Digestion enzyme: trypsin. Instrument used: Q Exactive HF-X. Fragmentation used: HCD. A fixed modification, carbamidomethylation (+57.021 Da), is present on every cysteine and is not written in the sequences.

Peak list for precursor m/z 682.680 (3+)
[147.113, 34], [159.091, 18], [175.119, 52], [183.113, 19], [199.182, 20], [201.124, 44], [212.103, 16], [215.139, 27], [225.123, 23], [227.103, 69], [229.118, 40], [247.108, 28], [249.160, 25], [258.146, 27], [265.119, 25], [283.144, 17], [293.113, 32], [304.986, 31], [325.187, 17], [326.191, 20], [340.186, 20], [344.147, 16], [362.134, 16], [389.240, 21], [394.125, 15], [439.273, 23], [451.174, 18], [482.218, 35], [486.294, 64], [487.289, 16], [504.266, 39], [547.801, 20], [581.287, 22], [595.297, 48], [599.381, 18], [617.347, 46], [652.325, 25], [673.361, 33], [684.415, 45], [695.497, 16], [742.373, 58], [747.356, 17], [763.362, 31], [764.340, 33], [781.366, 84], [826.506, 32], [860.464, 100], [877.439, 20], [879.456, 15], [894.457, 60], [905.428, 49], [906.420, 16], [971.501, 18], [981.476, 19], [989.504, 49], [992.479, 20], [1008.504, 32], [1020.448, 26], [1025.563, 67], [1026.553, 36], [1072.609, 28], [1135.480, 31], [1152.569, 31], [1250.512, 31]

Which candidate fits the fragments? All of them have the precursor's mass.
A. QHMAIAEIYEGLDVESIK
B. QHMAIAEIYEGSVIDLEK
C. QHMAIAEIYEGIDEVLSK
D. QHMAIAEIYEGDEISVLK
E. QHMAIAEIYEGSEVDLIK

Option B: QHMAIAEIYEGSVIDLEK. Counting the matched b and y ions gives 8 for A, 11 for B, 8 for C, 8 for D and 8 for E.

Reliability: 0.99
Assignments:
* 860.464 = y8
* 781.366 = b7
* 894.457 = b8
* 989.504 = y9
* 617.347 = y5
* 504.266 = y4
* 147.113 = y1
* 764.340 = b7-NH3
* 763.362 = b7-H2O
* 1152.569 = y10
* 258.146 = y2-H2O
* 652.325 = b6
* 581.287 = b5
* 389.240 = y3
* 971.501 = y9-H2O
* 451.174 = b4-NH3